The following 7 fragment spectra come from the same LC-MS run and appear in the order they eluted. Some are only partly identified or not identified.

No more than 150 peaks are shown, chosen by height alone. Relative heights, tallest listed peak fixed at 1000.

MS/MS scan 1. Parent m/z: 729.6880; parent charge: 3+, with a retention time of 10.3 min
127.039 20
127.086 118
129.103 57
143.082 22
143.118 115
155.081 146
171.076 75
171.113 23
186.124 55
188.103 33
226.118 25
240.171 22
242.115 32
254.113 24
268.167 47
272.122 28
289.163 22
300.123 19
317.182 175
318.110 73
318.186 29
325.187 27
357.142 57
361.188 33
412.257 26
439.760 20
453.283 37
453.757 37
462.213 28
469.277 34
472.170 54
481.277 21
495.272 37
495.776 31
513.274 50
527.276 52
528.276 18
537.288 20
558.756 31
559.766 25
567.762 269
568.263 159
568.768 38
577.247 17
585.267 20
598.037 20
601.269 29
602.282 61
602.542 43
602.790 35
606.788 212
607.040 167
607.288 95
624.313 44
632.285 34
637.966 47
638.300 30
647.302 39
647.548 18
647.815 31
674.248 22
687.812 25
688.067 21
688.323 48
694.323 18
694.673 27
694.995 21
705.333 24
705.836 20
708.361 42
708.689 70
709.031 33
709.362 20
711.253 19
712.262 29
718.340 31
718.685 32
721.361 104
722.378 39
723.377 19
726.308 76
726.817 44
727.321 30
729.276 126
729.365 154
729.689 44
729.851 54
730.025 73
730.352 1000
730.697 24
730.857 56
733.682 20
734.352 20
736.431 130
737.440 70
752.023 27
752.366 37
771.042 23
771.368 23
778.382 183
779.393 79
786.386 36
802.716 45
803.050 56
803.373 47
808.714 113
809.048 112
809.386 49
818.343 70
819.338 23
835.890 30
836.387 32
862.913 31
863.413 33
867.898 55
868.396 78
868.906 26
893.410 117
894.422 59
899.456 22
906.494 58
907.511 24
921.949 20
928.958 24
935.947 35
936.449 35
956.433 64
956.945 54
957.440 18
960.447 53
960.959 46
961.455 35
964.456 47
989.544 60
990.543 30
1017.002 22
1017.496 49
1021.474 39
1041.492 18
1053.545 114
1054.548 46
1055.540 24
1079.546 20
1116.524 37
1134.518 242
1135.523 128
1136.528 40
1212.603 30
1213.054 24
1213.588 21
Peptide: GPLGKP[Oxidation]GLP[Oxidation]GM[Oxidation]P[Oxidation]GADGPP[Oxidation]GHP[Oxidation]GK, likely
Ion assignments: y3 317.18; y6 624.31; y7 721.36; y7(2+) 361.19; y8 778.38; y9 893.41; y10 964.46; y11 1021.47; y12 1134.52; y12(2+) 567.76; y15(2+) 726.31; y18(2+) 867.90; y20(2+) 960.45; y21(2+) 1017.00; b2 155.08; b3 268.17; b4 325.19; b5 453.28; b8 736.43; b10 906.49; b10(2+) 453.76; b11 1053.55; b11(2+) 527.28; b14(2+) 647.82; b15(2+) 705.33; b20(2+) 935.95; y1-18 129.10; y2-18 186.12; y12-18 1116.52; y12-18(2+) 558.76; y13-18(2+) 632.29; y18-64(2+) 835.89; b11-64 989.54; a2 127.09; a3 240.17; precursor(3+) 729.69; P[Oxidation]G-28 internal 143.08; LG-28 internal 143.12; P[Oxidation]G internal 171.08; LG internal 171.11; P[Oxidation]GA internal 242.12; P[Oxidation]GM[Oxidation] internal 318.11; P[Oxidation]GAD internal 357.14; LGKP[Oxidation] internal 412.26; P[Oxidation]GLP[Oxidation]GM[Oxidation] internal 601.27; y3 M+1 318.19; y12(2+) M+1 568.26; y12(2+) M+2 568.77; b15(2+) M+1 705.84; precursor(3+) M+1 730.03; b8 M+1 737.44; y18-64(2+) M+1 836.39; y18(2+) M+1 868.40; y18(2+) M+2 868.91; b20(2+) M+1 936.45; b11-64 M+1 990.54; y21(2+) M+1 1017.50; b11 M+1 1054.55; y12 M+1 1135.52; y12 M+2 1136.53

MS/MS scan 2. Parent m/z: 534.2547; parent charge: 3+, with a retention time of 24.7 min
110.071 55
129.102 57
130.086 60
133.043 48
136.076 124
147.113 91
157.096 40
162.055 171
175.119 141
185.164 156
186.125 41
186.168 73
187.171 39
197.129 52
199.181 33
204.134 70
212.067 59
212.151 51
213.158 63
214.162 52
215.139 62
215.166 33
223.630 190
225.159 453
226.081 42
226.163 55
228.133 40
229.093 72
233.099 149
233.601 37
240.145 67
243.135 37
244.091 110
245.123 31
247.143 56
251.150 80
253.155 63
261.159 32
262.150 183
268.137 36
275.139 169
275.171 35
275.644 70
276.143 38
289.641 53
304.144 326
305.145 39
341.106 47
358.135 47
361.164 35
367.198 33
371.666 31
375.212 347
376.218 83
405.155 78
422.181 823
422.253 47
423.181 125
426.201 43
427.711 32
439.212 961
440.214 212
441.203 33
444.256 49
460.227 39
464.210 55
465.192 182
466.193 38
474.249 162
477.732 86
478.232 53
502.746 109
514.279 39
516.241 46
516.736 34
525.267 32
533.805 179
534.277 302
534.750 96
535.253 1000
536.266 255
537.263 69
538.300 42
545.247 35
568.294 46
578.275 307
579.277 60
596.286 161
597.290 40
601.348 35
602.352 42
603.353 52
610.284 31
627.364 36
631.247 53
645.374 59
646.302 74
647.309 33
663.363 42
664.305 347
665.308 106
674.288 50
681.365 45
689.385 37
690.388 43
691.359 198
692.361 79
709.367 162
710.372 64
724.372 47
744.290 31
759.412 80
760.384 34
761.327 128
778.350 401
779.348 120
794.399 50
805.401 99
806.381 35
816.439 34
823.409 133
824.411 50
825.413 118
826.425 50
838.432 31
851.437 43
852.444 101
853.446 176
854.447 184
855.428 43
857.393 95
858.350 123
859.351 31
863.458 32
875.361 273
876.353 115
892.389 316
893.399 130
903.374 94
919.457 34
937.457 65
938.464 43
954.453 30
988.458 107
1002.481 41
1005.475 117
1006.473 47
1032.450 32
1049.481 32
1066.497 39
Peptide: RM[Dioxidation]YIINNEIC[Carbamidomethyl]SR, probable
Formula: C65H109N21O22S2 | Intensity explained: 40% | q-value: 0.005 | Order not shown by the fragments: R1-I4
Ion assignments: y1 175.12; y2 262.15; y3 422.18; y4(2+) 268.14; y5 664.31; y6 778.35; y7 892.39; y8 1005.48; b4 596.29; b5 709.37; b6 823.41; b7 937.46; b8 1066.50; y2-17 245.12; y3-17 405.16; y5-18 646.30; y6-17 761.33; y7-17 875.36; y8-17 988.46; b3-18 465.19; b3-18(2+) 233.10; b4-18 578.28; b4-18(2+) 289.64; b5-18 691.36; b6-18 805.40; b6-17 806.38; b7-18 919.46; b7-18(2+) 460.23; b8-17 1049.48; a4 568.29; EI-28 internal 215.14; NE-18 internal 226.08; IN internal 228.13; NN internal 229.09; EI internal 243.14; NE internal 244.09; NNE internal 358.14; immonium C(cam) 133.04; immonium Y 136.08; b3-18(2+) M+1 233.60; y3 M+1 423.18; b3-18 M+1 466.19; b4-18 M+1 579.28; b4 M+1 597.29; y5-18 M+1 647.31; y5 M+1 665.31; b5-18 M+1 692.36; b5 M+1 710.37; y6 M+1 779.35; b6 M+1 824.41; y7 M+1 893.40; b7 M+1 938.46; y8 M+1 1006.47

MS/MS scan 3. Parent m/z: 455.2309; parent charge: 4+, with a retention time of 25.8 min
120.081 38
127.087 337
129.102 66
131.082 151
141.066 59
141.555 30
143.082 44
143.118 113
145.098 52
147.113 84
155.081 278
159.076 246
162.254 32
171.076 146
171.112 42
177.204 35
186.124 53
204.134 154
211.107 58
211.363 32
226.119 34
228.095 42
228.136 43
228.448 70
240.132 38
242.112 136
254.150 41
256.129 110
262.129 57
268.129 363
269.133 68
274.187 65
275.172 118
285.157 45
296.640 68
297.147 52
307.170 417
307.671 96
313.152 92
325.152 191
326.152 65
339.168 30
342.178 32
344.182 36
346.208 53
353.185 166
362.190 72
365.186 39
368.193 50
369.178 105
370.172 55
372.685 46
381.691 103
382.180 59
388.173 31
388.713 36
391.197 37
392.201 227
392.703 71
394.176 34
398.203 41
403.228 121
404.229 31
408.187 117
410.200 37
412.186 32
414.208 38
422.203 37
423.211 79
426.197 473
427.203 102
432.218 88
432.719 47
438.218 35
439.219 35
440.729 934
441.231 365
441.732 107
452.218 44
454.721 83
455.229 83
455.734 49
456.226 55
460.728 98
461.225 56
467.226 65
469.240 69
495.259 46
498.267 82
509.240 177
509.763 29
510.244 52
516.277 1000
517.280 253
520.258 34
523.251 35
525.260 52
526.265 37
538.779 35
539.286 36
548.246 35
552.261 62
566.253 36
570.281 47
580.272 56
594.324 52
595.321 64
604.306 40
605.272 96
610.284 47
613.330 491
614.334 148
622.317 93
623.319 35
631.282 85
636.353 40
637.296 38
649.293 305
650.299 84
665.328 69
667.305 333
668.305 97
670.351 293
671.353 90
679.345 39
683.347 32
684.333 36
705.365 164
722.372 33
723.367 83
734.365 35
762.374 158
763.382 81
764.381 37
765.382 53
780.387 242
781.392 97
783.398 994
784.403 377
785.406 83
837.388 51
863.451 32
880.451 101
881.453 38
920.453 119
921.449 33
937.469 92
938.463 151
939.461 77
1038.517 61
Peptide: TGPP[Oxidation]GPSGITGPP[Oxidation]GPP[Oxidation]GAAGK, likely
Ion assignments: y1 147.11; y2 204.13; y3 275.17; y4 346.21; y5 403.23; y6 516.28; y7 613.33; y7(2+) 307.17; y8 670.35; y9 783.40; y9(2+) 392.20; y10 880.45; y10(2+) 440.73; y11 937.47; y11(2+) 469.24; y12 1038.52; b2 159.08; b3 256.13; b4 369.18; b5 426.20; b6 523.25; b7 610.28; b8 667.31; b9 780.39; b11 938.46; y1-18 129.10; y2-18 186.12; y10-17(2+) 432.22; y11-17(2+) 460.73; b2-18 141.07; b5-18 408.19; b8-18 649.29; b9-18 762.37; b11-18 920.45; a2 131.08; a3 228.14; a5 398.20; a6 495.26; precursor(4+) 455.23; GP-28 internal 127.09; AA internal 143.08; GI-28 internal 143.12; GP internal 155.08; P[Oxidation]G internal 171.08; GI internal 171.11; PP[Oxidation] internal 211.11; GPS internal 242.11; GPP[Oxidation] internal 268.13; P[Oxidation]GAA internal 313.15; GPP[Oxidation]G internal 325.15; PP[Oxidation]GA internal 339.17; P[Oxidation]GAAG internal 370.17; PP[Oxidation]GAA internal 410.20; PP[Oxidation]GAAG internal 467.23; GPP[Oxidation] internal M+1 269.13; y7(2+) M+1 307.67; y9(2+) M+1 392.70; y5 M+1 404.23; b5 M+1 427.20; y10-17(2+) M+1 432.72; y10(2+) M+1 441.23; y10(2+) M+2 441.73; y6 M+1 517.28; y7 M+1 614.33; b8-18 M+1 650.30; b8 M+1 668.31; y8 M+1 671.35; b9-18 M+1 763.38; b9-18 M+2 764.38; b9 M+1 781.39; y9 M+1 784.40; y9 M+2 785.41; y10 M+1 881.45; b11-18 M+1 921.45; b11 M+1 939.46

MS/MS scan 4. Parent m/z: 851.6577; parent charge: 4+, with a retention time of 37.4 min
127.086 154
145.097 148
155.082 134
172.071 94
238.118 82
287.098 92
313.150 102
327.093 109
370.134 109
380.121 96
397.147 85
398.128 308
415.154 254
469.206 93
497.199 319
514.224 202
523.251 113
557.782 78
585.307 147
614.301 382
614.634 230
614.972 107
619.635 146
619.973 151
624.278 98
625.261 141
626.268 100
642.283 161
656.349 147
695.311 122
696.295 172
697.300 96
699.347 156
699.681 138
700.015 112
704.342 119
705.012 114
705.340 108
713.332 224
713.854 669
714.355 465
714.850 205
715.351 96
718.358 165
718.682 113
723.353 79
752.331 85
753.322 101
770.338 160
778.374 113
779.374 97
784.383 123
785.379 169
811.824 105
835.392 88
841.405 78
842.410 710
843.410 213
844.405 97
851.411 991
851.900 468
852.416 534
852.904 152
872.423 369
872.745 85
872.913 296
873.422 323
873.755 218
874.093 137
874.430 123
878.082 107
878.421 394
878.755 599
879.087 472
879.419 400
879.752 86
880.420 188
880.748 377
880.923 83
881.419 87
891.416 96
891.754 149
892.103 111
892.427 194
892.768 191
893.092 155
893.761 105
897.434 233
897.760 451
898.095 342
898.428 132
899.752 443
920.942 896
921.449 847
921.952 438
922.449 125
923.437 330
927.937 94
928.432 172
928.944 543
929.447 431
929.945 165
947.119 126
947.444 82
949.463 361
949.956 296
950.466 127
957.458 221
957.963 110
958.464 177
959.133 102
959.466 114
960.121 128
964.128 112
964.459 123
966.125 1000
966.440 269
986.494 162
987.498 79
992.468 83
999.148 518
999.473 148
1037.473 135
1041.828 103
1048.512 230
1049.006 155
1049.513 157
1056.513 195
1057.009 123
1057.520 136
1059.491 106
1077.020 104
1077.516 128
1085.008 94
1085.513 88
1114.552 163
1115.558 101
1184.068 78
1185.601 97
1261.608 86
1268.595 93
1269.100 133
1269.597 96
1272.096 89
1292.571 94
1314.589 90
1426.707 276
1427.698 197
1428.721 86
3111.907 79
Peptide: unidentified

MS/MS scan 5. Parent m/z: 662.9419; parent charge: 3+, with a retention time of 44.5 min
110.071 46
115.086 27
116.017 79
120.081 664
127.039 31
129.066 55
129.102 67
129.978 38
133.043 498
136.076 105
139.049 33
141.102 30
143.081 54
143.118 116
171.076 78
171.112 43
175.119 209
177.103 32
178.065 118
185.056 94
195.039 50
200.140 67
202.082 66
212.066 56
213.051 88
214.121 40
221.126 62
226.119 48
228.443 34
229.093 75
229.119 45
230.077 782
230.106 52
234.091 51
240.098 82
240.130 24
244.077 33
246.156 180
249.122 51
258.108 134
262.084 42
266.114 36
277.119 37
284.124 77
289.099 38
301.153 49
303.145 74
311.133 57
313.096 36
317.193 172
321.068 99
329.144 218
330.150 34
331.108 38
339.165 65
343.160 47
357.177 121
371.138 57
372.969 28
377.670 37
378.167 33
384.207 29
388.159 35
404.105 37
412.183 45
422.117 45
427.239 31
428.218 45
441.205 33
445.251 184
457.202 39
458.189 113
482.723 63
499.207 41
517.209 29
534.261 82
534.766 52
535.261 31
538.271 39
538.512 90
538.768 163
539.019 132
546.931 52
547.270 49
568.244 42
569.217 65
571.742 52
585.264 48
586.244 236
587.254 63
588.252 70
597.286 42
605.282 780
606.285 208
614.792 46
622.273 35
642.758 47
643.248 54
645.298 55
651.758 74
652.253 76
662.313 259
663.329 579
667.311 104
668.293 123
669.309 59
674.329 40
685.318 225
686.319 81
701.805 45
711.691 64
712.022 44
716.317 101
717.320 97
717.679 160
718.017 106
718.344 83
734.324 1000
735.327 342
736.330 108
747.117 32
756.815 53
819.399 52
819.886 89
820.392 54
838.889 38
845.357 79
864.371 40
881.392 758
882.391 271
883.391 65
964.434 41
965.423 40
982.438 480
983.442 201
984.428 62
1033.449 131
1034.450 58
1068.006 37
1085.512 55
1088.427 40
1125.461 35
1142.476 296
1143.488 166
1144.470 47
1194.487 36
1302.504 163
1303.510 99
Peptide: N[Deamidated]NVEQVC[Carbamidomethyl]C[Carbamidomethyl]TFEC[Carbamidomethyl]QAAR, possible; alternatively NN[Deamidated]VEQVC[Carbamidomethyl]C[Carbamidomethyl]TFEC[Carbamidomethyl]QAAR, possible
Ion assignments, taking the likeliest candidate: y1 175.12; y2 246.16; y3 317.19; y4 445.25; y5 605.28; y5(2+) 303.15; y6 734.32; y7 881.39; y7(2+) 441.21; y8 982.44; y9 1142.48; y9(2+) 571.74; y10 1302.50; y10(2+) 651.76; b2 230.08; b3 329.14; b4 458.19; b5 586.24; b6 685.32; b7 845.36; y4-18 427.24; y5-17 588.25; y6-18 716.32; y7-17 864.37; y8-18 964.43; y8-17 965.42; y8-18(2+) 482.72; y10-18(2+) 642.76; y10-17(2+) 643.25; y12-17(2+) 756.82; b2-18 212.07; b2-17 213.05; b3-18 311.13; b5-18 568.24; b5-17 569.22; b6-18 667.31; b6-17 668.29; b9-18 1088.43; a2 202.08; a3 301.15; AA-28 internal 115.09; AA internal 143.08; VE internal 229.12; C[Carbamidomethyl]T-28 internal 234.09; EQ-18 internal 240.10; C[Carbamidomethyl]T-18 internal 244.08; TF internal 249.12; EQ internal 258.11; C[Carbamidomethyl]T internal 262.08; FE internal 277.12; C[Carbamidomethyl]C[Carbamidomethyl] internal 321.07; VEQ-18 internal 339.17; NVE internal 343.16; VEQ internal 357.18; TFE internal 378.17; C[Carbamidomethyl]C[Carbamidomethyl]T-18 internal 404.11; C[Carbamidomethyl]C[Carbamidomethyl]T internal 422.12; EQVC[Carbamidomethyl] internal 517.21; immonium F 120.08; immonium C(cam) 133.04; b3 M+1 330.15; y5 M+1 606.29; y10(2+) M+1 652.25; b6 M+1 686.32; y6 M+1 735.33; y6 M+2 736.33; y7 M+1 882.39; y7 M+2 883.39; y8 M+1 983.44; y9 M+1 1143.49; y10 M+1 1303.51

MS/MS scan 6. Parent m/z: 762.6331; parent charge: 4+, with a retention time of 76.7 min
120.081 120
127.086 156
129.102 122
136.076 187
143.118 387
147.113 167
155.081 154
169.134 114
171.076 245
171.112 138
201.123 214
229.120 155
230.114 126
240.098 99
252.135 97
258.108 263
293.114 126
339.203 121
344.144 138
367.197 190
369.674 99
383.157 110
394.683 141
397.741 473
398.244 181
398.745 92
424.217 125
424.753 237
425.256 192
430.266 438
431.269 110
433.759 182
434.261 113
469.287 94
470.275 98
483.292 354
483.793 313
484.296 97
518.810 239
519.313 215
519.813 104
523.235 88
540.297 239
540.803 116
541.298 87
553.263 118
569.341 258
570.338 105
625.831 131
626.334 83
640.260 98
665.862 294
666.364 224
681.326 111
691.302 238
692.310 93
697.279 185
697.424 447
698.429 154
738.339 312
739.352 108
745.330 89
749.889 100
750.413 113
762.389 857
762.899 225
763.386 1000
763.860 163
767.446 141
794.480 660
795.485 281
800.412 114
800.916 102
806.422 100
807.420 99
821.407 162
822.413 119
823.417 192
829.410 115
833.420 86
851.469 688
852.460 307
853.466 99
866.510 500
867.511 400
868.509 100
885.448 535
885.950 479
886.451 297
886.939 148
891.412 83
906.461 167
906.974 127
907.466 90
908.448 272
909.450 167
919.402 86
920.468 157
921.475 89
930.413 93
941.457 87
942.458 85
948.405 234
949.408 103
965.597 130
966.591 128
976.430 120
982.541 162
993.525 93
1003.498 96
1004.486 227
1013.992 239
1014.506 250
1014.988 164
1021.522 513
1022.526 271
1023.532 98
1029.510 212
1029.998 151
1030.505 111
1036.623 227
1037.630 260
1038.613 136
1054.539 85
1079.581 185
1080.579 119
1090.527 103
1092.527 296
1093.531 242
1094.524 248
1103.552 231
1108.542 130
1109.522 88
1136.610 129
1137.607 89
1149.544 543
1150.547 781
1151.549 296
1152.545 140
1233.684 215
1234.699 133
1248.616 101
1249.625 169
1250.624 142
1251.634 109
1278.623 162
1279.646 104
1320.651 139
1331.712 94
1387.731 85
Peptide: GIP[Oxidation]GPVGEQGLP[Oxidation]GSP[Oxidation]GPDGPPGPMGPPGLP[Oxidation]GLK, unlikely
Ion assignments: y1 147.11; y4 430.27; y7 697.42; y8 794.48; y8(2+) 397.74; y10 982.54; y11 1079.58; y11(2+) 540.30; y12 1136.61; y14(2+) 665.86; y15 1387.73; y17(2+) 800.41; y19(2+) 885.45; y22(2+) 1013.99; b2 171.11; b10 908.45; b11 1021.52; b14 1278.62; y1-18 129.10; y24-17(2+) 1090.53; b9-18 833.42; b10-17 891.41; a2 143.12; P[Oxidation]GS-18 internal 240.10; GPP internal 252.14; P[Oxidation]GS internal 258.11; P[Oxidation]GPV internal 367.20; P[Oxidation]GPD internal 383.16; P[Oxidation]GPVG internal 424.22; P[Oxidation]GPVGE internal 553.26; y8(2+) M+1 398.24; y8(2+) M+2 398.75; y4 M+1 431.27; y11(2+) M+1 540.80; y14(2+) M+1 666.36; y7 M+1 698.43; y8 M+1 795.49; y17(2+) M+1 800.92; y19(2+) M+1 885.95; y19(2+) M+2 886.45; b10 M+1 909.45; b11 M+1 1022.53; b11 M+2 1023.53; y11 M+1 1080.58; y12 M+1 1137.61

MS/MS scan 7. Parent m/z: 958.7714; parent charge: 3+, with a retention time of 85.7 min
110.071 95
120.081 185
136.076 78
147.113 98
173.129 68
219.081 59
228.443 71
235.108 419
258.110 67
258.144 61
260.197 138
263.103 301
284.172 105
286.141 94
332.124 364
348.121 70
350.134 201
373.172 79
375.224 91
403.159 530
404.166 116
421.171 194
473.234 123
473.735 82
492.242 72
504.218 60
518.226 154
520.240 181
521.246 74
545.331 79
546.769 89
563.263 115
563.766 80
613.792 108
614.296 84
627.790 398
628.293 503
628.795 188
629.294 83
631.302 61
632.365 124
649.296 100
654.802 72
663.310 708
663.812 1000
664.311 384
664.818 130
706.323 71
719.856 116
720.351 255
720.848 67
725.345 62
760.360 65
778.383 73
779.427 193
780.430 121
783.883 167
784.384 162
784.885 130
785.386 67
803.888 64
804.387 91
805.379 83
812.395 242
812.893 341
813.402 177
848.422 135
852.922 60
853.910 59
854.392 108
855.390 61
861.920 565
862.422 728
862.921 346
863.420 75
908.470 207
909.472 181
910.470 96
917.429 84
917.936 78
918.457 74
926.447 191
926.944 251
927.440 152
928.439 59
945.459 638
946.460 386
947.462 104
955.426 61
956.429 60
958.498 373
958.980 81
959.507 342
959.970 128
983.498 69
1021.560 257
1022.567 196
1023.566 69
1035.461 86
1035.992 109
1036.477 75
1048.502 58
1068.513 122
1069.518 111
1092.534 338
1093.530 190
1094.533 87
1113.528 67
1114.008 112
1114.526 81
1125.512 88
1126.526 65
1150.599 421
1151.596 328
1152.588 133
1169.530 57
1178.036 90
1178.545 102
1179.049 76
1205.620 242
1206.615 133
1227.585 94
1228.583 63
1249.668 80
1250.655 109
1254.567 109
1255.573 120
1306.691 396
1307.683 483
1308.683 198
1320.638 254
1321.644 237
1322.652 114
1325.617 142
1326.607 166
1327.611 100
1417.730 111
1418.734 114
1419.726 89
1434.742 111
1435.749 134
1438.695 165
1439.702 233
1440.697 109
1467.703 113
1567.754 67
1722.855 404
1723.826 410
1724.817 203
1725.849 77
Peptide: DFSAVEGVSMEPGTFN[Deamidated]LFPC[Carbamidomethyl]YQIHK, confident
Formula: C130H188N30O40S2 | Intensity explained: 42% | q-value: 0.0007 | Order not shown by the fragments: D1-F2, G7-V8, S9-M10, P12-T14, C20-I23
Ion assignments: y1 147.11; y2 284.17; y6 848.42; y7 945.46; y7(2+) 473.23; y8 1092.53; y8(2+) 546.77; y9 1205.62; y10 1320.64; y11 1467.70; y14 1722.86; y14(2+) 861.92; y15(2+) 926.45; y17(2+) 1035.46; y19(2+) 1113.53; y20(2+) 1178.04; y21(2+) 1227.59; b2 263.10; b3 350.13; b4 421.17; b5 520.24; b6 649.30; b8 805.38; y13-18(2+) 804.39; y14-18(2+) 852.92; y15-18(2+) 917.43; y20-17(2+) 1169.53; y22-17(2+) 1254.57; b3-18 332.12; b4-18 403.16; a2 235.11; a5 492.24; SAV internal 258.14; VEG internal 286.14; SME internal 348.12; EGVS internal 373.17; PGTFN[Deamidated] internal 518.23; immonium H 110.07; immonium F 120.08; immonium Y 136.08; b4-18 M+1 404.17; y7(2+) M+1 473.74; b5 M+1 521.25; y14(2+) M+1 862.42; y14(2+) M+2 862.92; y14(2+) M+3 863.42; y15-18(2+) M+1 917.94; y15(2+) M+1 926.94; y15(2+) M+2 927.44; y7 M+1 946.46; y7 M+2 947.46; y8 M+1 1093.53; y8 M+2 1094.53; y20(2+) M+1 1178.55; y20(2+) M+2 1179.05; y9 M+1 1206.62; y10 M+1 1321.64; y10 M+2 1322.65

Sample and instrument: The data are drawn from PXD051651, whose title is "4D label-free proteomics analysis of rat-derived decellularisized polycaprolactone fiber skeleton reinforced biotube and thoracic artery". Species: Rattus norvegicus. The protease here was trypsin. Precursors were fragmented using HCD; instrument: Orbitrap Fusion.